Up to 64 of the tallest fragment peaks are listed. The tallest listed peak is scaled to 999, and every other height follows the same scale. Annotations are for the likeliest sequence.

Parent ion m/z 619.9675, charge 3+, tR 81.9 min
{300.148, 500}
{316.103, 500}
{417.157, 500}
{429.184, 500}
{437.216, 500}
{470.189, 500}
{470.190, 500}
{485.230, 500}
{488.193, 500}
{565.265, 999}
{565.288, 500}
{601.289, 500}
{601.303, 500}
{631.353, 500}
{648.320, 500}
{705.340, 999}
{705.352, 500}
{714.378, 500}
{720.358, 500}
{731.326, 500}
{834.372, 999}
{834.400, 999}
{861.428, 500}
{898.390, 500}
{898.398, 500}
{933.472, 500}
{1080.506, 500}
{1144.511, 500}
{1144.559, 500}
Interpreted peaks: y_4 at 565.265, y_7-CH4SO at 834.372, y_14-H2O(2+) at 834.400, b_4 at 417.157, y_3 at 437.216, b_5-H2O at 470.189, b_5 at 488.193, b_6 at 601.289, b_7 at 714.378, b_8 at 861.428, y_7 at 898.390, y_9-CH4SO at 1080.506, y_9 at 1144.511
Proposed peptide: TAEDALIFVEGM(ox)QFDR 99%
Modifications: oxidation on M12 | Formula: C81H124N20O28S | Calculated mass: 1856.8615 Da | Precursor error: +10.3 ppm | Intensity explained: 48% | Species: Chlamydomonas reinhardtii | Precursor neutral mass: 1856.881 Da

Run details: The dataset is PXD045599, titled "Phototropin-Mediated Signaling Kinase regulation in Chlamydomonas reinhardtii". Sample: Chlamydomonas reinhardtii. The protease here was trypsin. Instrument: TripleTOF 5600.